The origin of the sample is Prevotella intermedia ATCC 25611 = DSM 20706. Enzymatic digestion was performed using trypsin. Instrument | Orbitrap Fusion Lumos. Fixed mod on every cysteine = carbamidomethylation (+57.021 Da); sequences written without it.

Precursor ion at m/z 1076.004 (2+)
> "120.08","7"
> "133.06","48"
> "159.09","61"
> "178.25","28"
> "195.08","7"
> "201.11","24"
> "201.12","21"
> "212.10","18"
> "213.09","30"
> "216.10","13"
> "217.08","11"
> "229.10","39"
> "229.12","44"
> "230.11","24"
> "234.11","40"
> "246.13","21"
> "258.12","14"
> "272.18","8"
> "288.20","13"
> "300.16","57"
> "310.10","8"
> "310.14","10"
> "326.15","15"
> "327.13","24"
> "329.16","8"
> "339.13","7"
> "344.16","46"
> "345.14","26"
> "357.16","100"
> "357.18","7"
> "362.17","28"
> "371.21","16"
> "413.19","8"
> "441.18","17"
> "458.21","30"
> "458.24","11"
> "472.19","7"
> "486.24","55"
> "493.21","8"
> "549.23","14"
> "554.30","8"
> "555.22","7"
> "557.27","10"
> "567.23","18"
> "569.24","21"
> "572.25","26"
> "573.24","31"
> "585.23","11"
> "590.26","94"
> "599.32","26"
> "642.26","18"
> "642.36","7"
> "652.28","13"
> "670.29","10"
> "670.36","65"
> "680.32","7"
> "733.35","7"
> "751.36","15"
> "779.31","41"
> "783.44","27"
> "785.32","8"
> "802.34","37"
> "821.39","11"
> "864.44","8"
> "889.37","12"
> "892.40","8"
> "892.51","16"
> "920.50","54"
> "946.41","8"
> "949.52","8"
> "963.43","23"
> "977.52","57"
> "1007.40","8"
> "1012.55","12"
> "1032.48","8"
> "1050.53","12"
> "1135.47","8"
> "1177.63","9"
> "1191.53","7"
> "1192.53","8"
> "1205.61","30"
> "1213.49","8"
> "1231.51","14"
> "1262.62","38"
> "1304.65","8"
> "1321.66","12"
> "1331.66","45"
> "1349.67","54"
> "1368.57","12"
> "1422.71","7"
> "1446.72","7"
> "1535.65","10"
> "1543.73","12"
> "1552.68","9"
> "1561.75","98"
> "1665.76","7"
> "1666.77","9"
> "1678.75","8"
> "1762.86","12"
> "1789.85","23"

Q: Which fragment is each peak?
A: y1 = 133.06; immonium W = 159.09; internal-PM-CO = 201.11; a2 = 201.12; internal-QT-H2O = 212.10; internal-PD = 213.09; y2-H2O = 216.10; y2-NH3 = 217.08; internal-PM = 229.10; b2 = 229.12; internal-QT = 230.11; y2 = 234.11; internal-AW = 258.12; b3 = 300.16; internal-PDP = 310.14; y3-H2O = 344.16; y3-NH3 = 345.14; internal-PMQ = 357.16; y3 = 362.17; internal-LAW = 371.21; internal-PDPM = 441.18; internal-PMQT = 458.21; a4 = 458.24; internal-DPMQ = 472.19; b4 = 486.24; y4 = 493.21; internal-PDPMQ = 569.24; y5-H2O = 572.25; y5-NH3 = 573.24; internal-PMGSPD = 585.23; y5 = 590.26; b5 = 599.32; a6 = 642.36; internal-PDPMQT = 670.29; b6 = 670.36; b7 = 783.44; y7-NH3 = 785.32; y7 = 802.34; y8 = 889.37; a8 = 892.51; b8 = 920.50; a9 = 949.52; b9 = 977.52; b11 = 1205.61; y12-H2O = 1213.49; y12 = 1231.51; b13-H2O = 1331.66; b13 = 1349.67; y13 = 1368.57; b14 = 1446.72; y15-NH3 = 1535.65; b15-H2O = 1543.73; y15 = 1552.68; b15 = 1561.75; y16 = 1665.76; y16 isotope = 1666.77; b17 = 1789.85

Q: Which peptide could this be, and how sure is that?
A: DLAWIALHGPMGSPDPMQTN
Probability correct: 0.99
Also possible: none

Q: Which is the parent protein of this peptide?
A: CARDB domain-containing protein (PIOMA14_I_1237, A0A0S3UJS1), residues 375 to 394; it is shared, with other genes numbering 10.

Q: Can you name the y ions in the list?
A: y1, y2, y3, y4, y5, y7, y8, y12, y13, y15 and y16.

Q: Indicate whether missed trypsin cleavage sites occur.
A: No missed cleavages.